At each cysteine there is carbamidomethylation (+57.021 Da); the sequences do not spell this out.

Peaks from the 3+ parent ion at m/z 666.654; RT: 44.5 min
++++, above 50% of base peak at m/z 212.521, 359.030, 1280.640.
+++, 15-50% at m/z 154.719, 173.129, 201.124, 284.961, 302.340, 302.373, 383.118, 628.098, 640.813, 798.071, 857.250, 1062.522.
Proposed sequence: LSDDSTVAFSNNQKEQSK [low, 60%]
Observed mass: 1996.940 Da
Matched peaks: y9 = 1062.522, y11 = 1280.640, y11²⁺ = 640.813, b2 = 201.124, a2 = 173.129

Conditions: Biological source: Saccharomyces cerevisiae. Conditions of this sample: material: isolated mitochondria; extract: digitonin-solubilised protein complexes, blue native gel slice; fraction: gel slice 113. The protease here was trypsin. The spectra were recorded on Orbitrap Exploris 480.